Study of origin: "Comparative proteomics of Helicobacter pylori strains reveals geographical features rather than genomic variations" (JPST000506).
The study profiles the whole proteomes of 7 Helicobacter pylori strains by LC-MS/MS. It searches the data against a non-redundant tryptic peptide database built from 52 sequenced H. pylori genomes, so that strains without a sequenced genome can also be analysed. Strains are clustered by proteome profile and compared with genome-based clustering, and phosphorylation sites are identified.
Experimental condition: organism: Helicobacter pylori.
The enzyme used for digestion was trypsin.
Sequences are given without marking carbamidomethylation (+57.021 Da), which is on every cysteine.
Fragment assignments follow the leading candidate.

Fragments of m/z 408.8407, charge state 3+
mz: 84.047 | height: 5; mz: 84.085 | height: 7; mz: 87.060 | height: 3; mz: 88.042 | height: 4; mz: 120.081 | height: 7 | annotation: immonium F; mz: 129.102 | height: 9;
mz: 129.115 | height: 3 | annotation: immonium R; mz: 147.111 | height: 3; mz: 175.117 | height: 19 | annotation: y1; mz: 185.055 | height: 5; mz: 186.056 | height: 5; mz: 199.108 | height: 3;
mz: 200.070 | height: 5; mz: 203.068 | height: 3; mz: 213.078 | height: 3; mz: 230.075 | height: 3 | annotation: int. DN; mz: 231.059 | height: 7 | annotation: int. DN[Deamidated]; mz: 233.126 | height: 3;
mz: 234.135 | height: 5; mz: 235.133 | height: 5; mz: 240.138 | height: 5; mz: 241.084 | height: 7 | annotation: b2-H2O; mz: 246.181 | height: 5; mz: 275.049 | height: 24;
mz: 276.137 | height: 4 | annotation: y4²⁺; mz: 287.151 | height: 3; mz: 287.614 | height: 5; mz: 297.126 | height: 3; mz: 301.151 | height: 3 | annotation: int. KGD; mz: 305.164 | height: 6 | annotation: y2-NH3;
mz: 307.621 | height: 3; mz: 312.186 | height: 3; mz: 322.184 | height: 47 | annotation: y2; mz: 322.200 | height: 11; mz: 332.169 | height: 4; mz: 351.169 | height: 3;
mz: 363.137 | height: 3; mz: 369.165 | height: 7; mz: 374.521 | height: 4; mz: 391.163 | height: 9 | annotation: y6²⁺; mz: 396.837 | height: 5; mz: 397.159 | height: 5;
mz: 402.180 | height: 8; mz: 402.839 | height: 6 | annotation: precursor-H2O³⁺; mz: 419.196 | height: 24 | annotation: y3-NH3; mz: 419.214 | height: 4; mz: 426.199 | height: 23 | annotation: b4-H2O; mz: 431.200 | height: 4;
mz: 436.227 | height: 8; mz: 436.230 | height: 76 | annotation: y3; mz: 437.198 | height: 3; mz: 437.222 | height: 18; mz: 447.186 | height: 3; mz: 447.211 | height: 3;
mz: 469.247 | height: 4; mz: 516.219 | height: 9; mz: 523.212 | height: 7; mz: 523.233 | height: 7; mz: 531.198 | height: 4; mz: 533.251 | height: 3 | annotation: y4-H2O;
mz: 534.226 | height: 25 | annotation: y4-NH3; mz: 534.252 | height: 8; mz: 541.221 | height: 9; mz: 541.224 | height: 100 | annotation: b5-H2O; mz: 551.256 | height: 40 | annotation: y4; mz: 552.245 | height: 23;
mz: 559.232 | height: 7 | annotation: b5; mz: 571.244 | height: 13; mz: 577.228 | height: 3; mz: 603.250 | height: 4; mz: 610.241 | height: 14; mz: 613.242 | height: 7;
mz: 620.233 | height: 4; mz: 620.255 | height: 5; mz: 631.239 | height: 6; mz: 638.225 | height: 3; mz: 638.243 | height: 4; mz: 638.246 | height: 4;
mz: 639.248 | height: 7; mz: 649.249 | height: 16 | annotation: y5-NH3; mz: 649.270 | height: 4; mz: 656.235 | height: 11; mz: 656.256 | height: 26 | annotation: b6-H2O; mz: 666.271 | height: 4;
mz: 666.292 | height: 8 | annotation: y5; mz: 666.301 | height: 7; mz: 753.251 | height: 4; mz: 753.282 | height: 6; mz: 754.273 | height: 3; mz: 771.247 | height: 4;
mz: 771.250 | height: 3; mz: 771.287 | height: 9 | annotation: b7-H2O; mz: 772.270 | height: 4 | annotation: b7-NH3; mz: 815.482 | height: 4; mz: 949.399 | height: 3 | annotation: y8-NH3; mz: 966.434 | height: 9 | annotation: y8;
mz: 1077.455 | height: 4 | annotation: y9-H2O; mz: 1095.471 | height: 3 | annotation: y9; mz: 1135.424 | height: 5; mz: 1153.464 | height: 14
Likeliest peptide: EEKGDN[Deamidated]DNFR
Confidence: good
Molecular formula: C49H73N15O22 | Precursor mass error: -4.2 ppm | Matched intensity: 54% | Protein's organism: Helicobacter pylori | Precursor neutral mass: 1223.500 Da | Residues the ladder does not order: K3-G4